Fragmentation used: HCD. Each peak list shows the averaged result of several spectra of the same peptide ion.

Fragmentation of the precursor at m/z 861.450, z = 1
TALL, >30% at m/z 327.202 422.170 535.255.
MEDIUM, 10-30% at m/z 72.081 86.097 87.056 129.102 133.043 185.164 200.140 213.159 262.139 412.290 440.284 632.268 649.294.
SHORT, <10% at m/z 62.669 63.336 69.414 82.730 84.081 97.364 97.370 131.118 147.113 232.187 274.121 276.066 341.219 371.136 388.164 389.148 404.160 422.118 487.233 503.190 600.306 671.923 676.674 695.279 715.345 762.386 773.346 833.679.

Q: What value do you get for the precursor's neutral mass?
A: The value is 860.443 Da, the product of (m/z − 1.00728) and 1.

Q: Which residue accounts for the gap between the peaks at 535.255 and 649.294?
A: The spacing of 114.039 matches asparagine (N), whose residue mass is 114.043.

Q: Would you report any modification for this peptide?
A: Yes, specifically carbamidomethylation on C5.

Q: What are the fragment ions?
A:
ion	m/z
y1 +K	147.113
y2 +D	262.139
y3 +C(cam)	422.170
y4 +L	535.255
y5 +N	649.294
y6 +L	762.386
b2 +VL	213.159
b3 +N	327.202
b4 +L	440.284
b6 +C(cam)D	715.345
y1-H2O	129.102
y3-H2O	404.160
y5-NH3	632.268
a2	185.164
a4	412.290
int LC(cam)	274.121
int C(cam)D	276.066
int LNL	341.219
int NLC(cam)	388.164
int LC(cam)D	389.148
int NLC(cam)D	503.190
immonium V	72.081
immonium K-NH3	84.081
immonium L/I	86.097
immonium N	87.056
immonium C(cam)	133.043

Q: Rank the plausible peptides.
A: VLNLC(cam)DK, 99%